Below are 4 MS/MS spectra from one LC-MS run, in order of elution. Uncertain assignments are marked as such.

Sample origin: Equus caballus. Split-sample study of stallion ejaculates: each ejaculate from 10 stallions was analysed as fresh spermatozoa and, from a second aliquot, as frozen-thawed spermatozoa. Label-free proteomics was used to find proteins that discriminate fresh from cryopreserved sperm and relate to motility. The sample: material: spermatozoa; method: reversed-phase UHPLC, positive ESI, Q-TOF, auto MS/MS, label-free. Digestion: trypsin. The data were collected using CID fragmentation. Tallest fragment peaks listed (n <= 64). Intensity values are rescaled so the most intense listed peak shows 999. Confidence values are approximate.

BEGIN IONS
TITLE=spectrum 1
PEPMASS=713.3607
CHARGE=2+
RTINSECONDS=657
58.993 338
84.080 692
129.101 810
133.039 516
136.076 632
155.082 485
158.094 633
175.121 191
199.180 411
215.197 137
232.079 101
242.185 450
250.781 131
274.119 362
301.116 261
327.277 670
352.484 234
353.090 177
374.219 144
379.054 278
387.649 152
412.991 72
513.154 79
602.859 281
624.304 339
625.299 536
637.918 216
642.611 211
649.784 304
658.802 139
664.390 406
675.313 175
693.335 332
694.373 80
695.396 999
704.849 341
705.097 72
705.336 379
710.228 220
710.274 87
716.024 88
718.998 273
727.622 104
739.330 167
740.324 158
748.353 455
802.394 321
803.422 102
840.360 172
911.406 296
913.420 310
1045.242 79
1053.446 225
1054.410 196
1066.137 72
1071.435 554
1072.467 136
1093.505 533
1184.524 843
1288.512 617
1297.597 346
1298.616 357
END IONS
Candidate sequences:
1. KLIC(cam)ATN(deam)GQTYR - secure
Ion assignments: imm. K-NH3 (84.080), imm. Y (136.076), y1-NH3 (158.094), y1 (175.121), b2 (242.185), a3 (327.277), y5 (624.304), prec-NH3^2+ (704.849), y6 (739.330), b7 (802.394), y7 (840.360), y8 (911.406), y9-H2O (1053.446), y9-NH3 (1054.410), y9 (1071.435), y10 (1184.524), y11 (1297.597)

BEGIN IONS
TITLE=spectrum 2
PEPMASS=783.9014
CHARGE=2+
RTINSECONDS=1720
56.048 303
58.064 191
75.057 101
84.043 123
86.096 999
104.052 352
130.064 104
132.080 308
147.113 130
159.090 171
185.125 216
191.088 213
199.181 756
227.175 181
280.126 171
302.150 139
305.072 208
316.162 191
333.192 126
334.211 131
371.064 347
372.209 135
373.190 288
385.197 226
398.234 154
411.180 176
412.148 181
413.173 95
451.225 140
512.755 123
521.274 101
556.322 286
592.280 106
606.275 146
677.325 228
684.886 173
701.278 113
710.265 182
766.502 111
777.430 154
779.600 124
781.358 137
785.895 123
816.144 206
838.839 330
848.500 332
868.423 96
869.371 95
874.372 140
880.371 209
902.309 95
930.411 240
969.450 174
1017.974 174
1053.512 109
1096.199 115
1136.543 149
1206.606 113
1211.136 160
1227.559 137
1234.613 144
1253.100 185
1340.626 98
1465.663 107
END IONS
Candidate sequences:
1. LIINADELAQMWK + a sodium ion in place of a proton (+21.982 Da) (site open) - uncertain
Ion assignments: imm. L/I (86.096), imm. M (104.052), y1 (147.113), imm. W (159.090), a2 (199.181), b2 (227.175), y2-NH3 (316.162), y2 (333.192), y10 (1227.559), b11 (1234.613), y11 (1340.626)

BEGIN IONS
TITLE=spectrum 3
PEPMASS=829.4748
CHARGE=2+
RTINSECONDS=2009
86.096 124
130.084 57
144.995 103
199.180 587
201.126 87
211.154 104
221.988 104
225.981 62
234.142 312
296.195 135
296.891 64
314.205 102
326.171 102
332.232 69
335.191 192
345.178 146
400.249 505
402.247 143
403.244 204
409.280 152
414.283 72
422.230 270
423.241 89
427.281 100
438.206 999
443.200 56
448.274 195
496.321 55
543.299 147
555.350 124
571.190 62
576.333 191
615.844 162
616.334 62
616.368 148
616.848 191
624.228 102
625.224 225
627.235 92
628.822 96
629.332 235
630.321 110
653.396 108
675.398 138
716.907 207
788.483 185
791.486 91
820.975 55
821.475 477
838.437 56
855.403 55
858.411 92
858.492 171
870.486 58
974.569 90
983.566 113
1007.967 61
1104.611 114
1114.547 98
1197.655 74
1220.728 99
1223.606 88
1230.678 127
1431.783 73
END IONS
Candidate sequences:
1. LISIQQ(deam)WLVQLTSK - uncertain
2. LISIQQWLVQLTSK via the M+1 peak - outside chance
3. LISIQ(deam)QWLVQLTSK - outside chance
Ion assignments under the best match: imm. L/I (86.096), y1-NH3 (130.084), a2 (199.180), y2 (234.142), b3-H2O (296.195), b3 (314.205), y3 (335.191), b4-H2O (409.280), y4 (448.274), y9-H2O^2+ (543.299), b5 (555.350), y5 (576.333), y10^2+ (616.334), y6 (675.398), y7 (788.483), prec-NH3^2+ (820.975), b7 (870.486), y8 (974.569), b8 (983.566), y12 (1431.783)

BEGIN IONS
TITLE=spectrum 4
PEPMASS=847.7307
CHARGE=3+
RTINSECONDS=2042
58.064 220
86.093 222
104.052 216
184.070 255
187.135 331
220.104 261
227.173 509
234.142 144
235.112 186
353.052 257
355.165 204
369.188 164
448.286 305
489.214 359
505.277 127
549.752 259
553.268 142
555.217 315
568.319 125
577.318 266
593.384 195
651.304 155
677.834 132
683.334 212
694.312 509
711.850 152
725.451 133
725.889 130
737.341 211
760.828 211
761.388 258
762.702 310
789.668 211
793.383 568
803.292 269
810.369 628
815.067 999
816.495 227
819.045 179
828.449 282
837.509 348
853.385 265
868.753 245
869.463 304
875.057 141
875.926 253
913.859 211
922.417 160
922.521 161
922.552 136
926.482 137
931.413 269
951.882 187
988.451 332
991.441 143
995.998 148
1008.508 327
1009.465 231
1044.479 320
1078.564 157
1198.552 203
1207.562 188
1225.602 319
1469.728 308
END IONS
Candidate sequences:
1. S(ph)ALSKIASEMVHDAVEVTSAEMR - uncertain
2. SALS(ph)KIASEMVHDAVEVTSAEMR - outside chance
Ion assignments under the best match: imm. L/I (86.093), imm. M (104.052), y4-NH3 (489.214), b10^2+ (549.752), y6 (694.312), b14-H3PO4^2+ (711.850), b14^2+ (760.828), b15-H3PO4^2+ (761.388), y7 (793.383), b15^2+ (810.369), prec-H3PO4^3+ (815.067), b9-H3PO4 (869.463), y8 (922.417), y17^2+ (931.413), b19-H2O^2+ (1009.465), y11 (1207.562)